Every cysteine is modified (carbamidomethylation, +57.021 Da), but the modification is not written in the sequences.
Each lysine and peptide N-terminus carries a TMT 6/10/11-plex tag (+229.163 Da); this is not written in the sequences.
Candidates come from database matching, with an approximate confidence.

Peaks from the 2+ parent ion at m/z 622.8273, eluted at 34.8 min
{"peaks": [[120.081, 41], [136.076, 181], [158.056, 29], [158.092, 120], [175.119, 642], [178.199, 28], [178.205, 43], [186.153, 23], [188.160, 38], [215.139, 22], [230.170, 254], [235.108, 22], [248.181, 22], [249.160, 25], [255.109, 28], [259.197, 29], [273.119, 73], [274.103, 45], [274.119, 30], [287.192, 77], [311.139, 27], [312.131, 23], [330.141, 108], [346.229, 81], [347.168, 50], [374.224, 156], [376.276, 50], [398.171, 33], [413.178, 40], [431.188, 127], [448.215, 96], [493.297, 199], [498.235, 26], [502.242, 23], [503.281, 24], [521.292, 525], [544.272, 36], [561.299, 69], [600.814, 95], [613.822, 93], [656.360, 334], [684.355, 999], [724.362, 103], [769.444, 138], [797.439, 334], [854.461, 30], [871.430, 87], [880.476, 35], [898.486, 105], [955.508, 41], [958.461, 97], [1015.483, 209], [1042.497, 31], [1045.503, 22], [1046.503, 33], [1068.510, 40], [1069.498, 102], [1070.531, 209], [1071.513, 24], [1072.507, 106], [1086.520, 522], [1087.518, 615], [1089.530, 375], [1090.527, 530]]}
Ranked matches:
- GSFYITGDR | 0.99
Formula: C53[13C]4H86N13[15N]O17 | Bond coverage: 8 of 8 | Protein match: Acyl-coenzyme A synthetase ACSM3, mitochondrial (Acsm3, Q3UNX5) | Position in protein: 448-456 | Species: Mus musculus
Peak identities:
- b4, 684.355
- y1, 175.119
- b3, 521.292
- a4, 656.360
- b5, 797.439
- cleaved tag, 230.170
- b8, 1070.531
- a3, 493.297
- imm(Y), 136.076
- b2, 374.224
- a5, 769.444
- y4-NH3, 431.188
- y1-NH3, 158.092
- y3-NH3, 330.141
- b6, 898.486
- y6, 724.362
- y8, 958.461
- y4, 448.215
- p-H2O++, 613.822
- y7, 871.430
- a2, 346.229
- b1, 287.192
- y2-NH3, 273.119
- y5, 561.299
- y3, 347.168
- TGD internal, 274.103
- imm(F), 120.081
- b7, 955.508
- y5-NH3, 544.272
- b6-H2O, 880.476
- SFY internal, 398.171
- a1, 259.197
- FY internal, 311.139
- b3-H2O, 503.281
- SF internal, 235.108
- IT internal, 215.139

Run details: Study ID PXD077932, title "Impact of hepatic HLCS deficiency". Organism of origin: Mus musculus. Sample details: run type: fraction series; material: liver; genotype: Hlcs floxed; time: 24 h fasted; tmt mix: eGFP-injected control and iCre-injected Hlcs liver knockout; fraction: 2. Protease: trypsin. Fragmentation by HCD; spectra measured on Orbitrap Fusion Lumos.